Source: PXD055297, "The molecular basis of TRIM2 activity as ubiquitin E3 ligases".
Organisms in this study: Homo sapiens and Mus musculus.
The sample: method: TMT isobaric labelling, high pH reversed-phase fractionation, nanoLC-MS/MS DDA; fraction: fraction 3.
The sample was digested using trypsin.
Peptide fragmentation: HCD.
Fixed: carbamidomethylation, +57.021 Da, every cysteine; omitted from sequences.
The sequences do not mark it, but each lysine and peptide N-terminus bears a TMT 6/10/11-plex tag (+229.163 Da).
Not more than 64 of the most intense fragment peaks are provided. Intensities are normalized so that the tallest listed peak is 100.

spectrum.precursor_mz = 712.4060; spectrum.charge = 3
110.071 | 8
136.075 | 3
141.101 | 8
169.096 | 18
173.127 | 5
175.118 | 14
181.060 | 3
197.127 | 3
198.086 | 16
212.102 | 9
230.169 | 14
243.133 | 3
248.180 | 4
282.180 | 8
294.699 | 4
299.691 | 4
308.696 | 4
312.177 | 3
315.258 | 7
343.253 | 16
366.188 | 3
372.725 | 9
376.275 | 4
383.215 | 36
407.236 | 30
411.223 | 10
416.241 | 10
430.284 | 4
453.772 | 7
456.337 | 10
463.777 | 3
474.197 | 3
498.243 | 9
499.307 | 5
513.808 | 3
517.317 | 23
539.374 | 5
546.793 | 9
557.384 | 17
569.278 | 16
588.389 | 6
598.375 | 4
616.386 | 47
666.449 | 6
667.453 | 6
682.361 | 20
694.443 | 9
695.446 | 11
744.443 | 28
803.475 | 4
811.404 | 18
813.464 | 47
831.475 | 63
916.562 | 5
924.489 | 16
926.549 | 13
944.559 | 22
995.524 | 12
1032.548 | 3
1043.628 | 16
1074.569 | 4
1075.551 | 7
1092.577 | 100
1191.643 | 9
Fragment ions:
1092.577 y10
831.475 b6
616.386 b4
813.464 b6-H2O
383.215 y3
744.443 b5
517.317 b3
944.559 b7
682.361 y6
811.404 y7
169.096 internal PA
1043.628 b8
924.489 y8
343.253 b1
569.278 y5
175.118 y1
230.169 tag ion
926.549 b7-H2O
995.524 y9
411.223 internal PALE
498.243 y4
546.793 y10++
1191.643 y11
282.180 internal PAL
141.101 internal PA-CO
110.071 imm H
1075.551 y10-NH3
315.258 a1
588.389 a4
916.562 a7
499.307 b3-H2O
803.475 a6
430.284 b2
598.375 b4-H2O
1074.569 y10-H2O
312.177 y2
243.133 internal LE
366.188 y3-NH3
197.127 internal VP
Peptide call: ISSVQSIVPALEIAN(+0.98)AHR - secure, 99%
Mods: deamidation on N15 | Chemical formula: C91[13C]4H160N25[15N]O29 | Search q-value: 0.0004 | Protein match: 60 kDa heat shock protein, mitochondrial (Hspd1, P63038) | Organism: Mus musculus | Neutral mass: 2134.196 Da